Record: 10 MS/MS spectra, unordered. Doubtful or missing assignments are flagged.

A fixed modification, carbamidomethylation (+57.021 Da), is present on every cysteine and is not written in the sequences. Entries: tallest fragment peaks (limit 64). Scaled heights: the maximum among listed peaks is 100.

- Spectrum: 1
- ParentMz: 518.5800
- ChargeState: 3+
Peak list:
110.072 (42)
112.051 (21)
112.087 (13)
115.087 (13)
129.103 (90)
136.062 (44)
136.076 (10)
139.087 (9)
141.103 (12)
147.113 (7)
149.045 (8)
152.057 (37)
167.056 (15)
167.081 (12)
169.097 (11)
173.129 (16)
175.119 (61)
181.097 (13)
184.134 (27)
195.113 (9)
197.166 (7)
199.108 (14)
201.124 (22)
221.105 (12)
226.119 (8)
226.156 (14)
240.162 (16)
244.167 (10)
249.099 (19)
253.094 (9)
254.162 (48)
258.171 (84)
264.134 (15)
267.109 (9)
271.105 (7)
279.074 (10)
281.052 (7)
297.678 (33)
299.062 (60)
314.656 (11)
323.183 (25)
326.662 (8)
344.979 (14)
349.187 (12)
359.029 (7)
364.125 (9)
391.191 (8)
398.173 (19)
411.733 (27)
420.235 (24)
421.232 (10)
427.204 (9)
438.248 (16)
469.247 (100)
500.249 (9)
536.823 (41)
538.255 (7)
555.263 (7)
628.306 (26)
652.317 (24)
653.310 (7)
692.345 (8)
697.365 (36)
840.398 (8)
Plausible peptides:
1) RPS(ph)PPVSTPQHDR (probable, 95%)
Interpreted peaks: [(110.072, "imm. H"), (112.087, "imm. R-NH3"), (175.119, "y1"), (254.162, "b2"), (323.183, "b3-H3PO4"), (326.662, "y5^2"), (420.235, "b4-H3PO4"), (427.204, "y3"), (555.263, "y4"), (652.317, "y5"), (840.398, "y7")]

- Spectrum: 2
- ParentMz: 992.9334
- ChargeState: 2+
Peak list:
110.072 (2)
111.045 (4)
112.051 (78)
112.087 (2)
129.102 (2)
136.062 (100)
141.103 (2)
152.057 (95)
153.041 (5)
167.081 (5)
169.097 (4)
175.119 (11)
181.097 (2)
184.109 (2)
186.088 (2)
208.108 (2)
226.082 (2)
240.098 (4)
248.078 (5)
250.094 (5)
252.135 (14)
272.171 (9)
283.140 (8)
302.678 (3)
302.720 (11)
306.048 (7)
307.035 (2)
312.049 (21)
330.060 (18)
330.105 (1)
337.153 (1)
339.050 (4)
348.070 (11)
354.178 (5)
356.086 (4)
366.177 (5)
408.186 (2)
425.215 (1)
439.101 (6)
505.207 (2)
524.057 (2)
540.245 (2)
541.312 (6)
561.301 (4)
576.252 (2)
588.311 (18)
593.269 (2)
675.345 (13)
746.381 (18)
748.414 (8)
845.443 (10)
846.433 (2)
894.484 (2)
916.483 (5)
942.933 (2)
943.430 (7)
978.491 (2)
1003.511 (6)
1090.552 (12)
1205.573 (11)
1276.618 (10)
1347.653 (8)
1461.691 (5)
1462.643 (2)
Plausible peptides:
1) S(ph)STPANAADSSAVASPSASAR (uncertain, 50%)
2) SST(ph)PANAADSSAVASPSASAR (outside chance, 35%)
3) SS(ph)TPANAADSSAVASPSASAR (outside chance, 15%)
Localization is not certain.
Interpreted peaks, assuming the first: [(112.087, "imm. R-NH3"), (175.119, "y1"), (283.140, "int PAN"), (354.178, "int PANA"), (356.086, "b3"), (425.215, "int PANAA"), (540.245, "b6-H3PO4"), (588.311, "y6"), (675.345, "y7"), (746.381, "y8"), (845.443, "y9"), (916.483, "y10"), (1003.511, "y11"), (1090.552, "y12"), (1205.573, "y13"), (1276.618, "y14"), (1347.653, "y15"), (1461.691, "y16")]

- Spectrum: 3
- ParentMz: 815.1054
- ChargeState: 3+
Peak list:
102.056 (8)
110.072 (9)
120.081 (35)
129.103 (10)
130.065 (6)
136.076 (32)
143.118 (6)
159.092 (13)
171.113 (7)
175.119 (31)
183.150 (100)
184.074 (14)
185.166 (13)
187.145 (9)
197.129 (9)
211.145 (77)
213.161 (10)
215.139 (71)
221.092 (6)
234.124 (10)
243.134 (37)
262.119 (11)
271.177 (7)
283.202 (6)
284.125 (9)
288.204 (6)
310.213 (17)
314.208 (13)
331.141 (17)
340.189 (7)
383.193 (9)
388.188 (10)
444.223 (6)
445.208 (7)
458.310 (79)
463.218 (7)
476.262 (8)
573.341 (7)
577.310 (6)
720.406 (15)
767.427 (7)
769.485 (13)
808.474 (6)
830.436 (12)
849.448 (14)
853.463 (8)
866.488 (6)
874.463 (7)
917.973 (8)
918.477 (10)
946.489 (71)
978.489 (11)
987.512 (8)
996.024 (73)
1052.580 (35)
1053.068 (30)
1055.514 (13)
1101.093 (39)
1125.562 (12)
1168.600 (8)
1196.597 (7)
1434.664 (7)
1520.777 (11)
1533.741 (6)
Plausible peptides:
1) IEPLVGSARPNIAFEEFDGLLR (secure, 99%)
Interpreted peaks: [(102.056, "imm. E"), (120.081, "imm. F"), (143.118, "int GL-CO"), (171.113, "int GL"), (175.119, "y1"), (183.150, "int PL-CO"), (185.166, "int LV-CO"), (211.145, "int PL"), (213.161, "int LV"), (215.139, "a2"), (243.134, "b2"), (271.177, "y2-NH3"), (288.204, "y2"), (310.213, "int PLV"), (340.189, "b3"), (458.310, "y4"), (573.341, "y5"), (720.406, "y6"), (767.427, "b8"), (830.436, "y14-NH3^2"), (849.448, "y7"), (874.463, "y15^2"), (917.973, "y16^2"), (918.477, "y16^2 iso1"), (946.489, "y17^2"), (978.489, "y8"), (987.512, "y18-NH3^2"), (996.024, "y18^2"), (1101.093, "y20^2"), (1125.562, "y9"), (1196.597, "y10"), (1520.777, "y13")]

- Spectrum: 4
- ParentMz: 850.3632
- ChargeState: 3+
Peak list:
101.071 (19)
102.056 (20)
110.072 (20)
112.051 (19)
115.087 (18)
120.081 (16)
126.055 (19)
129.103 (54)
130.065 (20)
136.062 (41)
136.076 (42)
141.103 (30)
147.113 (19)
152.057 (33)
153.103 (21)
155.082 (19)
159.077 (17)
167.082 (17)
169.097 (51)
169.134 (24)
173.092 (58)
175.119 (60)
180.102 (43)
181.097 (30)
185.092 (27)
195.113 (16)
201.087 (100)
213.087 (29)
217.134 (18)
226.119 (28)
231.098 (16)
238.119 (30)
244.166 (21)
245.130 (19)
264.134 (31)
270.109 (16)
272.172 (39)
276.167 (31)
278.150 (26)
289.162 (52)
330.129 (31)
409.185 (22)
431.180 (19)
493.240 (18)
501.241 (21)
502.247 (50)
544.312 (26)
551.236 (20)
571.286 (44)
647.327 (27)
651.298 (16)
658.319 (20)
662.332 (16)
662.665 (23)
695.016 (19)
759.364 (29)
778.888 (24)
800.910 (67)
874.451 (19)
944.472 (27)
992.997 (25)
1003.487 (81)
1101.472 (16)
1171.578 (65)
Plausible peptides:
1) GNS(ph)PAPGNASDGNGNGGGNGGINFNPR (uncertain, 55%)
2) GNSPAPGNAS(ph)DGNGNGGGNGGINFNPR (outside chance, 5%)
3) something unlisted (uncertain, 40%)
Localization is not certain.
Interpreted peaks, assuming the first: [(120.081, "imm. F"), (175.119, "y1"), (272.172, "y2"), (409.185, "b5-H3PO4"), (647.327, "y5"), (874.451, "y8")]

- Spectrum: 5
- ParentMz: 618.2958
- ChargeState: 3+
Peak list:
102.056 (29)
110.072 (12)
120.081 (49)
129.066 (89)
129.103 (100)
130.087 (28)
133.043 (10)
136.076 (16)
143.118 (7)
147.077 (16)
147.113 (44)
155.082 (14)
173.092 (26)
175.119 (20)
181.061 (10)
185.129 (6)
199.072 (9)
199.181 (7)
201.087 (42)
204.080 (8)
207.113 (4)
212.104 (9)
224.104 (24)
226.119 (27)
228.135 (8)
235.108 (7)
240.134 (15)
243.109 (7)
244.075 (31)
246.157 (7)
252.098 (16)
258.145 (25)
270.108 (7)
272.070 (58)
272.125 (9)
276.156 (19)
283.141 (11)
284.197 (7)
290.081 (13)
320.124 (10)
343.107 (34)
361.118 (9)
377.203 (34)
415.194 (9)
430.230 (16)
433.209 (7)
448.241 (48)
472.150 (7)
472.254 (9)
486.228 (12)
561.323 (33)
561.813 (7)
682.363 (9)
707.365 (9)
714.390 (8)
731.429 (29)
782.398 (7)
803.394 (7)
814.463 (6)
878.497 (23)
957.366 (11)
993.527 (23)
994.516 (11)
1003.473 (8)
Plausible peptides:
1) ECAEAGNKDFGLIATEK (secure, 99%)
Interpreted peaks: [(102.056, "a1"), (120.081, "imm. F"), (129.066, "int AG"), (129.103, "y1-H2O"), (130.087, "y1-NH3"), (133.043, "imm. C(cam)"), (147.113, "y1"), (155.082, "int AT-H2O"), (173.092, "int AT"), (185.129, "int IA"), (201.087, "int AE"), (243.109, "int AGN"), (258.145, "y2-H2O"), (272.070, "b2-H2O"), (272.125, "int AEA"), (276.156, "y2"), (284.197, "int GLI"), (290.081, "b2"), (320.124, "int DFG"), (343.107, "b3-H2O"), (361.118, "b3"), (377.203, "y3"), (415.194, "int GNKD"), (430.230, "y4-H2O"), (433.209, "int DFGL"), (448.241, "y4"), (472.150, "b4-H2O"), (561.323, "y5"), (682.363, "y13^2"), (731.429, "y7"), (782.398, "y15^2"), (878.497, "y8"), (957.366, "b9-H2O"), (993.527, "y9")]

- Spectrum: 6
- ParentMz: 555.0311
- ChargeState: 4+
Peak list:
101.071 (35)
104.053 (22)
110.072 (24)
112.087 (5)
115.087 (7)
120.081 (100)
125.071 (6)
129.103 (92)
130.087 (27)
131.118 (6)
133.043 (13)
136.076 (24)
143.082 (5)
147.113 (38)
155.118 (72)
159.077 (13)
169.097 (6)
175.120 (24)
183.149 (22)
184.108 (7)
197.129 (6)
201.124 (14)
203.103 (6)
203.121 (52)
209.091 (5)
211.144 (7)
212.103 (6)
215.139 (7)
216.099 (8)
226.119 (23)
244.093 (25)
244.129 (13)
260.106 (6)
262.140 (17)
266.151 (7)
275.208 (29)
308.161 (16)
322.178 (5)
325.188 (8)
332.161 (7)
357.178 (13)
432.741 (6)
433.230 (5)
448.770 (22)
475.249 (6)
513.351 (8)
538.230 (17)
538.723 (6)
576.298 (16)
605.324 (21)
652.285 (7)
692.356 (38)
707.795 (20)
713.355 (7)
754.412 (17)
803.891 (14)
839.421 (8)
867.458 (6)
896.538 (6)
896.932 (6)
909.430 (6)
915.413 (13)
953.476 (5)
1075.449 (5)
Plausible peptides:
1) NPITGQSARPQNNFSSQDKK (probable, 90%)
Interpreted peaks: [(101.071, "imm. Q"), (112.087, "imm. R-NH3"), (120.081, "imm. F"), (129.103, "y1-H2O"), (130.087, "y1-NH3"), (147.113, "y1"), (184.108, "a2"), (212.103, "b2"), (275.208, "y2"), (308.161, "b3-NH3"), (325.188, "b3"), (605.324, "y5"), (692.356, "y6"), (803.891, "y14^2"), (839.421, "y7"), (953.476, "y8")]

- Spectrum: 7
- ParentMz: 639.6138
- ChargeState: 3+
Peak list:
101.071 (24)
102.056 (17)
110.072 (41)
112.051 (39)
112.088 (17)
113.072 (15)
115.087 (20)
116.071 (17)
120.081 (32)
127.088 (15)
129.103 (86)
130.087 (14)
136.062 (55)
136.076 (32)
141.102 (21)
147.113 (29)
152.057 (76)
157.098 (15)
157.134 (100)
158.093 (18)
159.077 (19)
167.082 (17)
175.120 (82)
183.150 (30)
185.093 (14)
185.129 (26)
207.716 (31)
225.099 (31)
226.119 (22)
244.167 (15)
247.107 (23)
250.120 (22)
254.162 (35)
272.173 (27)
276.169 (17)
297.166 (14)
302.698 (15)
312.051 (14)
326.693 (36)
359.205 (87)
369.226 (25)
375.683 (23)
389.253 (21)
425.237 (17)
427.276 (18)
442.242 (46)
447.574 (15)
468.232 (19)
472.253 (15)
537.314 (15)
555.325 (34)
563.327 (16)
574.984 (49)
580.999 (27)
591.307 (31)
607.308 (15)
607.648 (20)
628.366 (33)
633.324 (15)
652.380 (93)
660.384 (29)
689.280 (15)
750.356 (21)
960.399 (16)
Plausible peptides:
1) ALSHKSS(ph)FNDPLT(ph)PSR (uncertain, 45%)
2) ALSHKS(ph)SFNDPLT(ph)PSR (uncertain, 40%)
3) ALS(ph)HKSSFNDPLT(ph)PSR (outside chance, 5%)
Localization is not certain.
Interpreted peaks, assuming the first: [(110.072, "imm. H"), (112.088, "imm. R-NH3"), (120.081, "imm. F"), (157.134, "a2"), (158.093, "y1-NH3"), (175.120, "y1"), (185.129, "b2"), (244.167, "a3"), (326.693, "y6-H3PO4^2"), (359.205, "y3"), (375.683, "y6^2"), (442.242, "y4-H3PO4"), (537.314, "b5"), (555.325, "y5-H3PO4"), (652.380, "y6-H3PO4"), (750.356, "y6")]

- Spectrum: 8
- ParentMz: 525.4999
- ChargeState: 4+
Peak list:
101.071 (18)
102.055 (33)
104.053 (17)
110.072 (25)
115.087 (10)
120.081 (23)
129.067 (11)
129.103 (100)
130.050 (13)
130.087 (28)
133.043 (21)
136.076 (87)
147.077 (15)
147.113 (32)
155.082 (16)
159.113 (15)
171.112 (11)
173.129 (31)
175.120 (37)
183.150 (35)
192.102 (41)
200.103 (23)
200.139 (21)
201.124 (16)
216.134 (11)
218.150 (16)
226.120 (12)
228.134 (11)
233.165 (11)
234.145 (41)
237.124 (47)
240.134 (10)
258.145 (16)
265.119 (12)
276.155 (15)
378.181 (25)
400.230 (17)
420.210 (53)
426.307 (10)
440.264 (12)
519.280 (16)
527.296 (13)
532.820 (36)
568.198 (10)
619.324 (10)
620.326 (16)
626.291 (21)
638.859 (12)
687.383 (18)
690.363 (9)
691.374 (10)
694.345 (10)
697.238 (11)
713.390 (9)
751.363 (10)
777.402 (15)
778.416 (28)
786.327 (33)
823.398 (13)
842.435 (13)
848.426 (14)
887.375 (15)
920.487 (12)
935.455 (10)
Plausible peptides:
1) AEDHDEKPISVEETVGESK (probable, 90%)
Interpreted peaks: [(102.055, "imm. E"), (110.072, "imm. H"), (129.103, "y1-H2O"), (130.087, "y1-NH3"), (147.113, "y1"), (216.134, "y2-H2O"), (234.145, "y2"), (420.210, "y4"), (519.280, "y5"), (568.198, "b5"), (620.326, "y6"), (697.238, "b6")]

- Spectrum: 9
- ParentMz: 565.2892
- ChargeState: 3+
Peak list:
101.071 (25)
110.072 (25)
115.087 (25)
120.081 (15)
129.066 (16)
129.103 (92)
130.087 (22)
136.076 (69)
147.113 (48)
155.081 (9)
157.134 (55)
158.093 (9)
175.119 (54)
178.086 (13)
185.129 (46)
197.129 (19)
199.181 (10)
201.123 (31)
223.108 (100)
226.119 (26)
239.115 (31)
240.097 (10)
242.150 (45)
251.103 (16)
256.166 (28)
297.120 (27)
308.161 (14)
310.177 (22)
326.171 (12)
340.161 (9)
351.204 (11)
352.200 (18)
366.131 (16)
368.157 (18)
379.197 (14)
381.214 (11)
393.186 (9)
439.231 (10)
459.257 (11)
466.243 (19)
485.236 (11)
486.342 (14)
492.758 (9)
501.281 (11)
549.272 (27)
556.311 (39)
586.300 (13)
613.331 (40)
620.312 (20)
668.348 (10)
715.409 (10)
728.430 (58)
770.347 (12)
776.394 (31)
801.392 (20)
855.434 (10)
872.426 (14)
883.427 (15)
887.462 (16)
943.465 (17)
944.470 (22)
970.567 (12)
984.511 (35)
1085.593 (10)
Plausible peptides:
1) EQGAVPQPGDNDVLVR (probable, 90%)
Interpreted peaks: [(101.071, "imm. Q"), (158.093, "y1-NH3"), (175.119, "y1"), (240.097, "b2-H2O"), (297.120, "b3-H2O"), (368.157, "b4-H2O"), (485.236, "b5"), (486.342, "y4"), (492.758, "y9^2"), (715.409, "y6"), (887.462, "y8"), (984.511, "y9")]

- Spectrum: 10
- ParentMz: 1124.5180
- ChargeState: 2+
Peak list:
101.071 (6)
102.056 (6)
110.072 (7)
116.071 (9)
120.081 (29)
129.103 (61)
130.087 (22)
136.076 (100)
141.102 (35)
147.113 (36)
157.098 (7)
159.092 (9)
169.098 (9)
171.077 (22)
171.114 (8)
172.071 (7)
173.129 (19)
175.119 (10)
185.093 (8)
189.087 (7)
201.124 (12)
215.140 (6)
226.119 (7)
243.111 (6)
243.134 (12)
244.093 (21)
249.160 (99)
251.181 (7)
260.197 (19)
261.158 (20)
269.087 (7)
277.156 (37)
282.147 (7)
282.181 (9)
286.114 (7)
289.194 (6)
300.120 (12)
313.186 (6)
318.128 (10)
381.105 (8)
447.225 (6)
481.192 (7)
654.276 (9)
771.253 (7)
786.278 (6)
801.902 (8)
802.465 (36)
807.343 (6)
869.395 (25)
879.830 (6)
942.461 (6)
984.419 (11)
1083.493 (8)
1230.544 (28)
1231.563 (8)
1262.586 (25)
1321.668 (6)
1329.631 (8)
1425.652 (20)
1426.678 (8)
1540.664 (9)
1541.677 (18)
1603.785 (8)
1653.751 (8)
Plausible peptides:
1) GNNEEDFLVFVDSKDDYNK (probable, 90%)
Interpreted peaks: [(102.056, "imm. E"), (120.081, "imm. F"), (129.103, "y1-H2O"), (130.087, "y1-NH3"), (136.076, "imm. Y"), (147.113, "y1"), (172.071, "b2"), (261.158, "y2"), (269.087, "b3-NH3"), (286.114, "b3"), (654.276, "y5"), (869.395, "y7"), (984.419, "y8"), (1083.493, "y9"), (1230.544, "y10"), (1329.631, "y11")]

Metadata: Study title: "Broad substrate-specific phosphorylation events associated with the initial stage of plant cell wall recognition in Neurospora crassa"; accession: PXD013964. The biological source of the sample is Neurospora crassa. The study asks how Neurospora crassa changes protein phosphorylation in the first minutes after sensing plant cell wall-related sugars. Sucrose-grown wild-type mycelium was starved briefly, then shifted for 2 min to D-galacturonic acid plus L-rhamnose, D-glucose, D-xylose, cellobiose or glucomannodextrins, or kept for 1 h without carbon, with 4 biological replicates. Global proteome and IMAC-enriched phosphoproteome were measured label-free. The digestion used trypsin. Mass spectrometer used: Q Exactive.